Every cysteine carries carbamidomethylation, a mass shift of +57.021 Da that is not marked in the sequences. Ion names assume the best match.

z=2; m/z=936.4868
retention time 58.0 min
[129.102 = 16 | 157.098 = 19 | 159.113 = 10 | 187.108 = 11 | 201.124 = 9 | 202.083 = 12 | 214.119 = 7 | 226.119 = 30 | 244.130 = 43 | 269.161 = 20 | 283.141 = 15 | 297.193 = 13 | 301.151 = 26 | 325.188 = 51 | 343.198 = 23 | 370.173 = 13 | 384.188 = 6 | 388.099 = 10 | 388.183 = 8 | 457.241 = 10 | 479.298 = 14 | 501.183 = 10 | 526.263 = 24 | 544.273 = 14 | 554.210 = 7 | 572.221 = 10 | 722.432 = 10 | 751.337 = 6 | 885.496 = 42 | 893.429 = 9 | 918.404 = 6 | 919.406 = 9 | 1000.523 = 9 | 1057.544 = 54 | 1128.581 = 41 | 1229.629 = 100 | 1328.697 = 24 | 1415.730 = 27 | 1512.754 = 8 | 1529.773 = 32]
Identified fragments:
129.102 a1+
157.098 b1+
159.113 internal SV-CO
187.108 internal SV
201.124 internal VT
202.083 internal NS
214.119 internal VN
226.119 b2-H2O+
244.130 b2+
269.161 y2+
283.141 internal SVN-H2O
301.151 internal SVN
325.188 b3-H2O+
343.198 b3+
388.183 internal SVNS
457.241 b4+
479.298 y4+
526.263 b5-H2O+
544.273 b5+
722.432 y6+
885.496 y7+
1000.523 y8+
1057.544 y9+
1128.581 y10+
1229.629 y11+
1328.697 y12+
1415.730 y13+
1512.754 y14-NH3+
1529.773 y14+
First choice: [+43.0058]-LSVNSVTAGDYSRPLHI
Posterior probability: 99%
Chemical formula: C81H130N24O27
Share of listed intensity explained: 88%
Bonds covered: 13 of 16
Stretches of unproven order: S12-R13, P14-L15, H16-I17

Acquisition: Sample from Homo sapiens. Sample conditions: clinical group: histologically normal; time: adult; material: monocytes; extract: basic reversed-phase peptide fractionation; method: basic reversed-phase fractionation, LTQ Orbitrap Elite; fraction: 24. Fragmentation | HCD.